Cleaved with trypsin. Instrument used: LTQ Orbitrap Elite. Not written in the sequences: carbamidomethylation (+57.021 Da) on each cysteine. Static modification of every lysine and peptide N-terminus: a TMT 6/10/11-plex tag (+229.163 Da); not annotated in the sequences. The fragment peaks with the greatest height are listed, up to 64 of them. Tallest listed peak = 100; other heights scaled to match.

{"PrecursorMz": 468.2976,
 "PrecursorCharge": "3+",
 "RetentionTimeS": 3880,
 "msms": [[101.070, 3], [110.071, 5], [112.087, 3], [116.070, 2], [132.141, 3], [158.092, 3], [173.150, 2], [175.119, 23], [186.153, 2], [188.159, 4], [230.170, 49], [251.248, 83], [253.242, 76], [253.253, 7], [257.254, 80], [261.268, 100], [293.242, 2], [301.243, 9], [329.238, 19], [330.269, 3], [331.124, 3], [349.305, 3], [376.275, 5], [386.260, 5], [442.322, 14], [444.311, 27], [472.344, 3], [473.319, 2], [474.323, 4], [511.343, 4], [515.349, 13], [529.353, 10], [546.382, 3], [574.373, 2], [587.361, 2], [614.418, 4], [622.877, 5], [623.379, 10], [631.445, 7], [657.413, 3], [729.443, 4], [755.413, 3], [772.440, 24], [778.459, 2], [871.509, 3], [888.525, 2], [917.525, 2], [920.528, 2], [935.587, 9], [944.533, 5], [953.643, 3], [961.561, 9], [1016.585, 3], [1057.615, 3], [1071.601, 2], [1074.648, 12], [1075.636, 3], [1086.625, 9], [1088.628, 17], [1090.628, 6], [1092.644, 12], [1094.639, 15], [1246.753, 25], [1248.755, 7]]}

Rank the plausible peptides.
1. VLSQDVKR (high)

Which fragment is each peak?
101.07 = imm Q, 112.09 = imm R-NH3, 158.09 = y1-NH3, 175.12 = y1, 230.17 = intact tag, 301.24 = a1, 329.24 = b1, 331.12 = int. SQD, 442.32 = b2, 511.34 = b3-H2O, 515.35 = y2-NH3, 529.35 = b3, 614.42 = y3-NH3, 631.45 = y3, 657.41 = b4, 729.44 = y4-NH3, 755.41 = b5-NH3, 772.44 = b5, 871.51 = b6, 944.53 = y6-NH3, 961.56 = y6, 1057.62 = y7-NH3, 1074.65 = y7

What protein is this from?
Radixin (MGAL_10B004859, A0A8B6D723), residues 78 to 85 (other genes whose proteins hold it: 1).

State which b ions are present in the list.
b1, b2, b3, b4, b5 and b6.

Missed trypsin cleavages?
Number missed: 1, directly after K7.